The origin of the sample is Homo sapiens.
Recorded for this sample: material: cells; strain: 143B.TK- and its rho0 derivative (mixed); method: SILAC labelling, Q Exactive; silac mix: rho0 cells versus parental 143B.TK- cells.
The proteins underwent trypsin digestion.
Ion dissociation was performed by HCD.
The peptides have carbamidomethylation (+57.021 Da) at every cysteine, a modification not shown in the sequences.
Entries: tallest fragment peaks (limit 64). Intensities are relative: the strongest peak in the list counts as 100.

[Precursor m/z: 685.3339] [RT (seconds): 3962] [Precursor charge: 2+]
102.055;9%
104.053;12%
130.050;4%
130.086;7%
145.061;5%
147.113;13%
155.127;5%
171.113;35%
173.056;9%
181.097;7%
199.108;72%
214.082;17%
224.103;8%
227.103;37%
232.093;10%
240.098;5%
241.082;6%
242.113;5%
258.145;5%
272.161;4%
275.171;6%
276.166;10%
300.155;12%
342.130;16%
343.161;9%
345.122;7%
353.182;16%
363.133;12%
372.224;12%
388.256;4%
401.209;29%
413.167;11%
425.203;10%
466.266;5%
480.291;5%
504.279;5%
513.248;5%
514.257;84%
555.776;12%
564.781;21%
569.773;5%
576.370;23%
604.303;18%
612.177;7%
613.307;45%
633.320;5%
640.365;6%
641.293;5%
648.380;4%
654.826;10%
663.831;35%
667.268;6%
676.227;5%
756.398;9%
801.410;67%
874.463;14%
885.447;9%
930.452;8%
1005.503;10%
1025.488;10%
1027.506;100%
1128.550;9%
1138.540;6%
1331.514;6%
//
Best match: [Carbamyl]-TPTPEPAEVETR (prob. 0.99)
Error: +0.8 ppm; Explained intensity: 63%; Bond coverage: 8 of 11; Organism: Homo sapiens
Fragment ions:
1027.51,y9
514.26,y9^2
199.11,int(PT)
801.41,y7
613.31,y11^2
227.10,int(PE)
171.11,int(PT-28)
401.21,y7^2
564.78,y10^2
604.30,y11-18^2
300.16,int(AEV)
555.78,y10-18^2
276.17,y2
425.20,int(PTPE)
102.06,imm(E)
343.16,b3
1128.55,y10
224.10,b2-18
930.45,y8
181.10,int(PT-18)
242.11,b2
145.06,b1
504.28,y4
633.32,y5